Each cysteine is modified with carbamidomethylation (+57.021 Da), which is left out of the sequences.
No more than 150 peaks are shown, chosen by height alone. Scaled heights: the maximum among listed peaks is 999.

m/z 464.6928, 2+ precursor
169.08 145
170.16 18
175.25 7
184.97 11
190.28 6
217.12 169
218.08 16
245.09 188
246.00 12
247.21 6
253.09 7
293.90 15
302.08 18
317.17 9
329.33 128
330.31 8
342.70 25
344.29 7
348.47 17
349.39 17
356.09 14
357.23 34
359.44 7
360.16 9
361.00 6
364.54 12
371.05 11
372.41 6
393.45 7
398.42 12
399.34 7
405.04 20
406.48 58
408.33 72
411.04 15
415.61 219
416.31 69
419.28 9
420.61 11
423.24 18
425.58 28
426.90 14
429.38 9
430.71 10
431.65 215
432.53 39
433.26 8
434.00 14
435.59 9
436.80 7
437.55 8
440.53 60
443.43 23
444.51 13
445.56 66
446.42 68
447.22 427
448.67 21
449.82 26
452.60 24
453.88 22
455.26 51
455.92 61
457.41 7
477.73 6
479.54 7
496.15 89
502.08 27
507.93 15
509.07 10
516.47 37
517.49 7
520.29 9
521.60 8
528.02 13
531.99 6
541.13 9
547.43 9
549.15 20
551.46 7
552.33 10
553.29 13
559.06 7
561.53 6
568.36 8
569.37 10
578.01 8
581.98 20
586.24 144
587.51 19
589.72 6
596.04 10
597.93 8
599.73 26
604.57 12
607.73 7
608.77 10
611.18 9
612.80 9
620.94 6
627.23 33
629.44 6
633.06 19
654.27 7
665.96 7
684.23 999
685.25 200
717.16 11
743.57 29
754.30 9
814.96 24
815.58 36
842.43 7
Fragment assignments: 329.33 (y3) | 496.15 (y4) | 627.23 (y5) | 684.23 (y6) | 342.70 (y6^2) | 408.33 (y7^2) | 245.09 (b2) | 586.24 (y6-H3PO4) | 502.08 (b5-H3PO4) | 217.12 (a2) | 415.61 (precursor-H3PO4^2) | 685.25 (y6 isotope)
Putative IDs: {"LMGMS[+79.9663]PGR": "near certain, 99%"}
PTMs: phosphorylation on S5
Theoretical neutral mass: 927.3708 Da
Precursor error: +0.3 ppm
Observed mass: 927.371 Da
Stretches of unproven order: P6-R8

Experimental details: Sample species: Arabidopsis thaliana. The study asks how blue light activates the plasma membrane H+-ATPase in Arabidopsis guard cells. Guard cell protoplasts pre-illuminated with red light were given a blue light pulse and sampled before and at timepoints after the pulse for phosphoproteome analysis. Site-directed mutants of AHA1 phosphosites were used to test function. Experimental condition: material: guard cell protoplasts; extract: phosphopeptides (HAMMOC enrichment). Digestion of the proteins employed trypsin. The data come from LTQ Orbitrap. Fragments were measured at unit resolution, so match them within 0.5 m/z.